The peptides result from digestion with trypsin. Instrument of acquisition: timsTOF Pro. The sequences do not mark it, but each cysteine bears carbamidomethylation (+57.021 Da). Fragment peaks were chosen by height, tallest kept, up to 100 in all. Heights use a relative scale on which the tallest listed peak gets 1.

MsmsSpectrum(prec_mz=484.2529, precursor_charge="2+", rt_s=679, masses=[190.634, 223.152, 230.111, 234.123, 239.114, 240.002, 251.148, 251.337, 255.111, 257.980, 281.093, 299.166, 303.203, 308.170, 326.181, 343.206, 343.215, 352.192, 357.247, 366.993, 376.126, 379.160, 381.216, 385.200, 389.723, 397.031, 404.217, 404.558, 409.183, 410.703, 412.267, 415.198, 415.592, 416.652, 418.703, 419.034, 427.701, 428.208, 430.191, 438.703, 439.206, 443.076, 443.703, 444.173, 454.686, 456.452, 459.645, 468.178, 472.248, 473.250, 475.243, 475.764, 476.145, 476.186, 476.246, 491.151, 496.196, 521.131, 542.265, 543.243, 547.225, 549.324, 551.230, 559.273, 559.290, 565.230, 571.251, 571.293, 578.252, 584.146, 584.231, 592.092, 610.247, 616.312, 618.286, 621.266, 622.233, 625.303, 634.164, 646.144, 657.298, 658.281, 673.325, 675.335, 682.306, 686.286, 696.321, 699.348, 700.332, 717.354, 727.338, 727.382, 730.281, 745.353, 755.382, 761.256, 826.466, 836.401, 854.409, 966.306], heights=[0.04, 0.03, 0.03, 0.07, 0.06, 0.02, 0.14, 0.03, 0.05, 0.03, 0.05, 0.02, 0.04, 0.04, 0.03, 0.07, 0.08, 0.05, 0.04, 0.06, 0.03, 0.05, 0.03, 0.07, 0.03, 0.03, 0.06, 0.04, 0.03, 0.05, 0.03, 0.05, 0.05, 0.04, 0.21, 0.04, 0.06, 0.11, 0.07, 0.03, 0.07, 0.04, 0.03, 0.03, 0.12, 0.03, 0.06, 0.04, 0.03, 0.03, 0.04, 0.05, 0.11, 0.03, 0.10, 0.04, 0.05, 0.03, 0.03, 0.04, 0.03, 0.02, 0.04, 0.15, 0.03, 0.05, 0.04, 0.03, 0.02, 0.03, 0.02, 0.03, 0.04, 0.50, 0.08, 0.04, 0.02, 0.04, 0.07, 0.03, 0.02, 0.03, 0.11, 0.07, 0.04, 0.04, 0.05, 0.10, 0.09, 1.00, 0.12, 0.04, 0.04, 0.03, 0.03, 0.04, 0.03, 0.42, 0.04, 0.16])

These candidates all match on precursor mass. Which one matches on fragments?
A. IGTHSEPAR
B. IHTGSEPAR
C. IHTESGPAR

B

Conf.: 0.99
What each peak is:
a(2): 223.152
HT internal: 239.114
b(2): 251.148
y(3)-NH3: 326.181
y(3): 343.206
b(3): 352.192
y(8)-H2O(2+): 418.703
y(8)(2+): 427.701
y(4): 472.248
precursor-H2O(2+): 475.243
y(5)-NH3: 542.265
y(5): 559.290
y(6): 616.312
b(6): 625.303
y(7)-H2O: 699.348
y(7)-NH3: 700.332
y(7): 717.354
y(8)-H2O: 836.401
y(8): 854.409